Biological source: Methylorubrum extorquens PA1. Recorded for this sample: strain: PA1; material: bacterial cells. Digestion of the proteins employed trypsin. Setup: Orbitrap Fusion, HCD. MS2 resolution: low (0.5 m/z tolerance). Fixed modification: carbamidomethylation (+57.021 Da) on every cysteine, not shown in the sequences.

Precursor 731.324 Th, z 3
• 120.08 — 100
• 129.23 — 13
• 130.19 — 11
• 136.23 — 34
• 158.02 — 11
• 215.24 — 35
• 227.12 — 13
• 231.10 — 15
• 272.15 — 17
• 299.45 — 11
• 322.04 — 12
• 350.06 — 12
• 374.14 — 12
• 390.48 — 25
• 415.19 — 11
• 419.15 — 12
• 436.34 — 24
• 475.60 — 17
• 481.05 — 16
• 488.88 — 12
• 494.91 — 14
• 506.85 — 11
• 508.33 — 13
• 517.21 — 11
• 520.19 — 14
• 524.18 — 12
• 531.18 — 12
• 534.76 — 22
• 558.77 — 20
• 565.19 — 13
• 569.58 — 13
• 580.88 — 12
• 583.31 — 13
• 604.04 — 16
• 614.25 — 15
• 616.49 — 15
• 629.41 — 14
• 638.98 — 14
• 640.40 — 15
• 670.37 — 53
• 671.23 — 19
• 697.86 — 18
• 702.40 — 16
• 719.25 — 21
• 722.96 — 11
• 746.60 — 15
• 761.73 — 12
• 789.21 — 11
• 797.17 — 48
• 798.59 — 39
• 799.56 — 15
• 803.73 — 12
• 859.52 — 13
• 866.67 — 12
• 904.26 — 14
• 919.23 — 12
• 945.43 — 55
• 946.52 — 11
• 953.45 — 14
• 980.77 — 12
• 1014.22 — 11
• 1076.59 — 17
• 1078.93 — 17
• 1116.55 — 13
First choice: YGEMSTLGNYMFQSFNFR, 99%
Molecular formula: C99H138N24O29S2
Theoretical neutral mass: 2190.9503 Da
Share of listed intensity explained: 40%
Bond coverage: 9 of 17
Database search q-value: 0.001
Protein match: Manganese catalase (cat, A0A1S1P8D3)
Location: 34-51
Measured neutral mass: 2190.950 Da
Residues the ladder does not order: Y1-E3, S5-N9, N16-R18
Fragment assignments:
imm. F	120.08
y7	945.43
y5	670.37
y6	798.59
imm. Y	136.23
y3	436.34
b10 2+	558.77
y5 iso1	671.23
b12 2+	697.86
y8	1076.59
b4	481.05
y6 iso1	799.56
b9	953.45
b10	1116.55
y4	583.31
b3	350.06
y7 iso1	946.52